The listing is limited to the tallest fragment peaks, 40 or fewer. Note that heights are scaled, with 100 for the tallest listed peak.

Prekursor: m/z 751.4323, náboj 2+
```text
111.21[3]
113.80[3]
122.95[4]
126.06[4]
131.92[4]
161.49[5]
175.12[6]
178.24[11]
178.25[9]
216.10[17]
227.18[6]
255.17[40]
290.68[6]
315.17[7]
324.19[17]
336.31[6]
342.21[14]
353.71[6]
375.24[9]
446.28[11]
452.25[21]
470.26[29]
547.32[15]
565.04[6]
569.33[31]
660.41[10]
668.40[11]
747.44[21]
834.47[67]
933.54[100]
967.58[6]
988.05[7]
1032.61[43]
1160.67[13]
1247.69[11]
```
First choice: (fo)-IISQVVSSITASLR, fairly confident, 85%
Mass error: -0.7 ppm
Observed mass: 1500.850 Da
Interpreted peaks:
```text
111.21[3] <unassigned>
113.80[3] <unassigned>
122.95[4] <unassigned>
126.06[4] <unassigned>
131.92[4] <unassigned>
161.49[5] <unassigned>
175.12[6] <y1>
178.24[11] <unassigned>
178.25[9] <unassigned>
216.10[17] <internal SQ>
227.18[6] <a2>
255.17[40] <b2>
290.68[6] <unassigned>
315.17[7] <internal SQV>
324.19[17] <b3-H2O>
336.31[6] <unassigned>
342.21[14] <b3>
353.71[6] <unassigned>
375.24[9] <y3>
446.28[11] <y4>
452.25[21] <b4-H2O>
470.26[29] <b4>
547.32[15] <y5>
565.04[6] <unassigned>
569.33[31] <b5>
660.41[10] <y6>
668.40[11] <b6>
747.44[21] <y7>
834.47[67] <y8>
933.54[100] <y9>
967.58[6] <unassigned>
988.05[7] <unassigned>
1032.61[43] <y10>
1160.67[13] <y11>
1247.69[11] <y12>
```

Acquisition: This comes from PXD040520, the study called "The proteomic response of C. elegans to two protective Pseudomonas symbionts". Organism(s): Caenorhabditis elegans. The study asks how two protective Pseudomonas isolates from the natural C. elegans microbiota change the host proteome. Wild-type worms were raised on peptone-free medium plates with lawns of P. lurida MYb11, P. fluorescens MYb115 or the control E. coli OP50, and were harvested as young adults, with four biological replicates per diet. Sample conditions: material: whole body; genotype: wild type; treatment: Pseudomonas lurida MYb11; time: 12 h post L4 (young adult); medium: peptone-free medium plates. The digestion used trypsin. Tandem mass spectra were obtained on Orbitrap Fusion Lumos by means of HCD fragmentation.